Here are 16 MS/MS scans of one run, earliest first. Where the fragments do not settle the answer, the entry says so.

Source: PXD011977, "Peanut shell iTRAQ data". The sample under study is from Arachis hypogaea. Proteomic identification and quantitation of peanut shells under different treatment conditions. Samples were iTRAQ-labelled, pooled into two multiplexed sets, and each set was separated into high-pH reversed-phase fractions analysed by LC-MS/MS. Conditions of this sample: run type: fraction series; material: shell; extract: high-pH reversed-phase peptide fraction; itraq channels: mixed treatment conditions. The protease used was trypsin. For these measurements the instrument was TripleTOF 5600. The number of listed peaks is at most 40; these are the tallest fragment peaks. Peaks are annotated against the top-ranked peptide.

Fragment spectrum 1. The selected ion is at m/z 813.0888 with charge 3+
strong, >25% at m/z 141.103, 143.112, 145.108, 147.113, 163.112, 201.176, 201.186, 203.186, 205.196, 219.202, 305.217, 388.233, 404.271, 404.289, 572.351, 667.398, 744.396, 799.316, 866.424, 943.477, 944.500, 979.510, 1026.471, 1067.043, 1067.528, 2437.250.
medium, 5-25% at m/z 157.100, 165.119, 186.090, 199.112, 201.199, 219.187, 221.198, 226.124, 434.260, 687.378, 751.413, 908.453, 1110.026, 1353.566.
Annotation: 404.289 b1, 667.398 y3, 866.424 b5, 979.510 b6, 1026.471 y6
Best hit: [iTRAQ8plex]-VTMDDIK[iTRAQ8plex]DEDK[iTRAQ8plex]ES (90%)
Calculated mass: 2436.2822 Da; Precursor error: -15.4 ppm; Explained intensity: 16%; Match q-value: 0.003; Protein match: 50S ribosomal protein (Ahy_A09g041542, A0A445BD27); Taxon: Arachis hypogaea; Precursor neutral mass: 2436.245 Da; Order not shown by the fragments: T2-D5, D8-D10, K11-S13

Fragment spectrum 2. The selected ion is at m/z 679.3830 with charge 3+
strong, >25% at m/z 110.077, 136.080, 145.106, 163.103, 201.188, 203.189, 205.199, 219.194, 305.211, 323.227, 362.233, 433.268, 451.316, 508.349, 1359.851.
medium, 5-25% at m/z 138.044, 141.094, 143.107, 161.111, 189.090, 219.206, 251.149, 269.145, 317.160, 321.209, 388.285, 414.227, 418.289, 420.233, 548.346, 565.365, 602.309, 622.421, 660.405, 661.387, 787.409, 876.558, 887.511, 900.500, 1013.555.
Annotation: 305.211 cleaved tag, 362.233 b1, 433.268 b2, 451.316 y1, 565.365 y2, 900.500 b6
Best hit: [iTRAQ8plex]-GAPEQILHLAHNK[iTRAQ8plex] (90%)
Calculated mass: 2035.1788 Da; Precursor error: -25.3 ppm; Explained intensity: 17%; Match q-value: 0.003; Precursor neutral mass: 2035.127 Da; Order not shown by the fragments: P3-I6, L7-H11

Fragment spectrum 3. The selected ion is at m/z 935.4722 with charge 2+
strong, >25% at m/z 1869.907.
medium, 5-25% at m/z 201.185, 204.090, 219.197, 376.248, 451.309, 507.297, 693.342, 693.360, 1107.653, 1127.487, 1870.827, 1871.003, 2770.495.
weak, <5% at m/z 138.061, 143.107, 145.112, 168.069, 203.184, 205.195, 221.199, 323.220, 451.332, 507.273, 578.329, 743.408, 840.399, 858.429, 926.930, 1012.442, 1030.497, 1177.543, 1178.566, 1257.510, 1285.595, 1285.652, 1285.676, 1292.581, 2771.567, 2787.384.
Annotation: 376.248 b1, 507.297 b2, 578.329 b3, 693.360 b4, 926.930 prec-NH3 2+, 1030.497 y6, 1127.487 b8, 1292.581 y8, 1869.907 prec
Best hit: [iTRAQ8plex]-AMADFGDDEYK[iTRAQ8plex] (90%)
Calculated mass: 1868.9076 Da; Precursor error: +11.9 ppm; Explained intensity: 45%; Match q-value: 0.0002; Precursor neutral mass: 1868.930 Da; Order not shown by the fragments: G6-D8, E9-K11

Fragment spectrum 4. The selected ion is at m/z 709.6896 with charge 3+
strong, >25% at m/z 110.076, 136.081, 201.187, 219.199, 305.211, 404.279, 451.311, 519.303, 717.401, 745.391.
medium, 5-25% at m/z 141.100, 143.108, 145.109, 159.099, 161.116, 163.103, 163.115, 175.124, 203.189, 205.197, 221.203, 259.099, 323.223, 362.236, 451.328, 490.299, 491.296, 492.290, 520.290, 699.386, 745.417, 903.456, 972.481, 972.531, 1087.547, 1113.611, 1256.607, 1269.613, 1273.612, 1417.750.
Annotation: 305.211 cleaved tag, 404.279 b1, 519.303 b2, 699.386 b4-H2O, 717.401 b4, 745.391 y7, 972.531 y9, 1087.547 y10, 1256.607 y11-NH3, 1269.613 b8, 1273.612 y11
Best hit: [iTRAQ8plex]-VDPTHWDNISQGGLQR (99%)
Calculated mass: 2126.0812 Da; Precursor error: -16.1 ppm; Explained intensity: 35%; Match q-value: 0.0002; Protein match: Sucrose synthase (Ahy_B04g068888, A0A444ZAX5); Taxon: Arachis hypogaea; Precursor neutral mass: 2126.047 Da; Order not shown by the fragments: P3-T4, S10-R16

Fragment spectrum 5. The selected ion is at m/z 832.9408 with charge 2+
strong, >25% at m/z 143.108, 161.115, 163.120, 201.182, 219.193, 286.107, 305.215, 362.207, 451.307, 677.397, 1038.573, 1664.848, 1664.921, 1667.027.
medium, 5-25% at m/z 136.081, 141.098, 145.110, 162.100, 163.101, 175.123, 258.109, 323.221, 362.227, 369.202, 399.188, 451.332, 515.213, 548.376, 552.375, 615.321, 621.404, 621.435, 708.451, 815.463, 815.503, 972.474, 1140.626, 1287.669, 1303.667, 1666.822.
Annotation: 258.109 a3, 286.107 b3, 305.215 cleaved tag, 399.188 b4, 552.375 y2, 708.451 y4, 1038.573 y8
Best hit: [Acetyl]-GDAIDLTGDGGVTK[iTRAQ8plex] (90%)
Calculated mass: 1663.8571 Da; Precursor error: +5.9 ppm; Explained intensity: 17%; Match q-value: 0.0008; Precursor neutral mass: 1663.867 Da; Order not shown by the fragments: G1-A3, D5-L6, T7-G10, G11-V12, T13-K14

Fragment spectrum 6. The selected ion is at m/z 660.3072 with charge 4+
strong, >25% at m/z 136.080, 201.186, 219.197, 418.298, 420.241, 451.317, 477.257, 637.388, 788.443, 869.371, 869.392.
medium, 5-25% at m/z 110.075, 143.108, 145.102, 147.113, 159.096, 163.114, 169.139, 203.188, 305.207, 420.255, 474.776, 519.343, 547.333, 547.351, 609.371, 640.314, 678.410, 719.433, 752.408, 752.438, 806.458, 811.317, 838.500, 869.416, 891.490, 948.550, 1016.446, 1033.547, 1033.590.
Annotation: 420.241 b1, 451.317 y1, 474.776 y7-H2O 2+, 477.257 b2, 640.314 b3, 678.410 y4-H2O, 838.500 y6, 869.392 b5, 948.550 y7-H2O, 1016.446 b6
Best hit: [iTRAQ8plex]-DGYNDFNTFYMQAASGTK[iTRAQ8plex] (90%)
Calculated mass: 2637.2631 Da; Precursor error: -24.0 ppm; Explained intensity: 30%; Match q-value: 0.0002; Precursor neutral mass: 2637.200 Da; Order not shown by the fragments: N4-D5, N7-Q12, A13-T17

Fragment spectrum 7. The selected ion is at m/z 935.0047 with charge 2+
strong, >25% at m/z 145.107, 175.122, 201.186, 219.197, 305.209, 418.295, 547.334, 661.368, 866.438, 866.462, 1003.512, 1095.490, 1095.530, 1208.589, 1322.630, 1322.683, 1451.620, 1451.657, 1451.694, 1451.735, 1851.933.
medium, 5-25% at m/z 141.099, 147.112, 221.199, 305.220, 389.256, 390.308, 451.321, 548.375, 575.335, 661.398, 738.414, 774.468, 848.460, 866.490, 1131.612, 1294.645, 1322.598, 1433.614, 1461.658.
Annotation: 389.256 y3, 390.308 a1, 418.295 b1, 547.334 b2, 575.335 y4, 774.468 b4, 866.462 y6, 1095.530 y8, 1131.612 b7, 1208.589 y9, 1294.645 b8, 1322.630 y10, 1451.694 y11
Best hit: [iTRAQ8plex]-IENINDQYWTLR (99%)
Calculated mass: 1867.9735 Da; Precursor error: +11.4 ppm; Explained intensity: 36%; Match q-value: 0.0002; Precursor neutral mass: 1867.995 Da; Order not shown by the fragments: N5-D6, T10-R12

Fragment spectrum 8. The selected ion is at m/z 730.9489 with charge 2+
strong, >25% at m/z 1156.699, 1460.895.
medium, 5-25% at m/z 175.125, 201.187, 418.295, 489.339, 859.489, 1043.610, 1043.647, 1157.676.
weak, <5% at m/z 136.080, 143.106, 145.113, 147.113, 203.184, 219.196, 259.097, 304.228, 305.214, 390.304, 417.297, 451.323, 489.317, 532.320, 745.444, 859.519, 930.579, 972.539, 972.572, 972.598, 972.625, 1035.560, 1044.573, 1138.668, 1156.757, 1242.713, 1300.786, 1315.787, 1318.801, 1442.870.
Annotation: 390.304 a1, 418.295 b1, 489.339 b2, 745.444 y7, 859.489 y8, 930.579 b6, 972.572 y9, 1043.610 y10, 1460.895 prec
Best hit: [iTRAQ8plex]-LAINTIGSLVR (99%)
Calculated mass: 1459.9029 Da; Precursor error: -13.5 ppm; Explained intensity: 59%; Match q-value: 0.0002; Precursor neutral mass: 1459.883 Da; Order not shown by the fragments: T5-I6, G7-R11

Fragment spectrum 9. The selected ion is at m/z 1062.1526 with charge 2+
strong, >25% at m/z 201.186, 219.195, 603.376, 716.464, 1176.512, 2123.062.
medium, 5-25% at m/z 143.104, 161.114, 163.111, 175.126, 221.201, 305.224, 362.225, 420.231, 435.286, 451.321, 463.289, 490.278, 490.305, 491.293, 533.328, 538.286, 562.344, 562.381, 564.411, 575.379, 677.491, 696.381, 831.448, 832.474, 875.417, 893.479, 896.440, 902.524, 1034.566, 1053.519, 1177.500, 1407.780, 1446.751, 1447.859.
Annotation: 451.321 y1, 564.411 y2, 575.379 a3, 603.376 b3, 677.491 y3, 716.464 b4, 902.524 b6, 1407.780 y11, 1446.751 b12
Best hit: [iTRAQ8plex]-GQLIDAGITSADILK[iTRAQ8plex] (90%)
Calculated mass: 2122.2459 Da; Precursor error: +21.1 ppm; Explained intensity: 23%; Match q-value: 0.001; Precursor neutral mass: 2122.291 Da; Order not shown by the fragments: G1-L3, D5-A6, G7-D12

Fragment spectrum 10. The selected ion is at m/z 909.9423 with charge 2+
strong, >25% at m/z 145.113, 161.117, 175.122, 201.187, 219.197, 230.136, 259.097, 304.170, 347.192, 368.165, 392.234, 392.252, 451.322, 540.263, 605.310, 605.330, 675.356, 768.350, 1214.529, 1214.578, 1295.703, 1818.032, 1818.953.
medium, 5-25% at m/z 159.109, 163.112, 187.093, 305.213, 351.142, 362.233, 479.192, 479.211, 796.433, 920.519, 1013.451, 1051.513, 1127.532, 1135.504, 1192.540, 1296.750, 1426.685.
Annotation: 305.213 cleaved tag, 362.233 b1, 540.263 y4, 605.310 b4, 1013.451 y8-NH3, 1051.513 b8, 1127.532 y9, 1214.529 y10
Best hit: [iTRAQ8plex]-GGADSPFDLDSMFR (90%)
Calculated mass: 1817.8561 Da; Precursor error: +7.7 ppm; Explained intensity: 19%; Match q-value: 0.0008; Precursor neutral mass: 1817.870 Da; Order not shown by the fragments: G2-D4, P6-D8, L9-D10, S11-R14

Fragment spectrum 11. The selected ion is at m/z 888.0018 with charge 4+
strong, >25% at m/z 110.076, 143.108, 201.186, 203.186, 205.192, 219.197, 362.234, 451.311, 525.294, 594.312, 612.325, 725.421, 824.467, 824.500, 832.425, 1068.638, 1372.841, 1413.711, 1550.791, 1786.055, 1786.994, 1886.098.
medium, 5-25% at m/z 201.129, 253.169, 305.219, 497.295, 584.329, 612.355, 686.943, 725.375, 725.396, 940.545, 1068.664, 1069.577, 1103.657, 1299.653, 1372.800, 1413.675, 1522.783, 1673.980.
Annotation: 362.234 b1, 451.311 y1, 497.295 a2, 525.294 b2, 584.329 a3, 594.312 b3-H2O, 612.325 b3, 686.943 y10 2+, 725.421 b4, 824.467 b5, 832.425 b13 2+, 1068.638 y16 2+, 1069.577 b8, 1103.657 y8, 1299.653 b10, 1372.841 y10, 1413.711 b11, 1550.791 b12, 1673.980 y12, 1886.098 y14
Best hit: [iTRAQ8plex]-GYSLVTSGTENHLVLWDLRPLGLTGNK[iTRAQ8plex] (99%)
Calculated mass: 3547.9612 Da; Precursor error: +4.7 ppm; Explained intensity: 54%; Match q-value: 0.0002; Precursor neutral mass: 3547.978 Da; Order not shown by the fragments: T6-G8, T9-E10, V14-L15, W16-D17, L18-R19, P20-N26

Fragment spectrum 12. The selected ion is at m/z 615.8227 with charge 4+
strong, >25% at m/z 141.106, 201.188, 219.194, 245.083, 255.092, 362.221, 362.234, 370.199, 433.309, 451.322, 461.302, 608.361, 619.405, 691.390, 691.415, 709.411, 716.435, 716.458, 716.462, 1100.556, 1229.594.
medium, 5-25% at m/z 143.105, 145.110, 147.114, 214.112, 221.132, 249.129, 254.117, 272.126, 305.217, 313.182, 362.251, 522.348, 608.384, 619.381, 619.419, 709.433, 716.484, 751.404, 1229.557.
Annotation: 751.404 b4
Best hit: [iTRAQ8plex]-MMLAHAASAQGISVVEQVTGR (60%)
Precursor neutral mass: 2459.262 Da

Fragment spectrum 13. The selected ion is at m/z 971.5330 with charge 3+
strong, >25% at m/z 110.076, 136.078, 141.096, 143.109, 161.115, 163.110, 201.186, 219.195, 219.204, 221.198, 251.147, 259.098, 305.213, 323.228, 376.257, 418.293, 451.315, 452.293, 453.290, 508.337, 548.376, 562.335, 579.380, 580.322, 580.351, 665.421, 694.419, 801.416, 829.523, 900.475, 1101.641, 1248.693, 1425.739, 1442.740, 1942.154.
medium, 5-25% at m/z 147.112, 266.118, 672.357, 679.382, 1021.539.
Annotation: 136.078 Y immonium, 305.213 cleaved tag, 376.257 b1, 451.315 y1, 579.380 y2, 829.523 y4
Best hit: [iTRAQ8plex]-AVEEGGSSYNTLTELIDHLQK[iTRAQ8plex] (60%)
Precursor neutral mass: 2911.577 Da

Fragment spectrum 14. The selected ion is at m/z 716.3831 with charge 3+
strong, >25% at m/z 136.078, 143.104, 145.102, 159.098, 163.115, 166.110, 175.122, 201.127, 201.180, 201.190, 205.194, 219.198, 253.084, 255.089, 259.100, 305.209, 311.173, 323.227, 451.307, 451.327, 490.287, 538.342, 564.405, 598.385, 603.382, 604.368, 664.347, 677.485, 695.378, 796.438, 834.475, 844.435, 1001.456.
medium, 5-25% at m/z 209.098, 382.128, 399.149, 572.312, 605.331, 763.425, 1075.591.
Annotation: 136.078 Y immonium, 305.209 cleaved tag, 451.327 y1, 695.378 y3, 763.425 b4, 796.438 y4, 834.475 b5, 1075.591 b8
Best hit: [iTRAQ8plex]-MEVVAIAGYITDEK[iTRAQ8plex] (90%)
Calculated mass: 2146.1805 Da; Precursor error: -24.7 ppm; Explained intensity: 24%; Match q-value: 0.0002; Precursor neutral mass: 2146.127 Da; Order not shown by the fragments: M1-V4, I6-G8, Y9-I10, D12-E13

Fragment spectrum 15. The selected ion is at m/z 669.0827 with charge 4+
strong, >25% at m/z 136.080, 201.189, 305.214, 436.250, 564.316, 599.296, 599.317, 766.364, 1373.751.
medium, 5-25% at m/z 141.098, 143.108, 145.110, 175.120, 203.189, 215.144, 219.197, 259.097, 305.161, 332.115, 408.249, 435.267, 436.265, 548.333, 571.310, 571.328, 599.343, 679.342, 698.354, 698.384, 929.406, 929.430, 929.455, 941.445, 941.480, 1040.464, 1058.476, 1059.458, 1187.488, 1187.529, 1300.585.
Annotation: 175.120 y1, 305.161 y2-NH3, 305.214 cleaved tag, 435.267 y3, 436.250 b1, 548.333 internal DK[iTRAQ8plex], 564.316 y4, 571.328 a2, 599.317 b2, 679.342 y5, 698.384 b3, 766.364 y6, 929.430 y7, 941.480 b5, 1040.464 y8-H2O, 1058.476 y8, 1187.529 y9, 1300.585 y10, 1373.751 b6
Best hit: [iTRAQ8plex]-MYVQDK[iTRAQ8plex]IEEYSDEIFR (99%)
Calculated mass: 2672.3617 Da; Precursor error: -22.4 ppm; Explained intensity: 56%; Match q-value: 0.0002; Protein match: Ferredoxin--NADP reductase, chloroplastic (Ahy_Scaffold6g107842, A0A444WPH6); Taxon: Arachis hypogaea; Precursor neutral mass: 2672.302 Da; Order not shown by the fragments: Q4-D5, I14-F15

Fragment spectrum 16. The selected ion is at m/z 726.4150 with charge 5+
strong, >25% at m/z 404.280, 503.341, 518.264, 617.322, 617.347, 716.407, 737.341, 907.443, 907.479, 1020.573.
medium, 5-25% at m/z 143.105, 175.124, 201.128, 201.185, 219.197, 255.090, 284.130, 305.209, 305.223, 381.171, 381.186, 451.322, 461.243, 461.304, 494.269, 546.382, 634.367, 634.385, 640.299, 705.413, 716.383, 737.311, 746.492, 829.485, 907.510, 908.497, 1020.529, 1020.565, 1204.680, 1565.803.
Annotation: 305.209 cleaved tag, 404.280 b1, 461.243 y4, 503.341 b2, 518.264 y5, 617.347 y6, 634.385 b3, 705.413 b4, 716.407 y7, 829.485 y8, 907.479 b6, 1020.573 b7, 1204.680 b9, 1565.803 y16
Best hit: [iTRAQ8plex]-VVMASDLLALTVLK[iTRAQ8plex]PPGELGADIVVGSAQR (90%)
Calculated mass: 3627.0895 Da; Precursor error: -14.0 ppm; Explained intensity: 51%; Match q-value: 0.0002; Protein match: Glycine cleavage system P protein (Ahy_B06g085827, A0A444YVR3); Taxon: Arachis hypogaea; Precursor neutral mass: 3627.039 Da; Order not shown by the fragments: S5-D6, L8-A9, L10-K14, P15-D22, S27-R30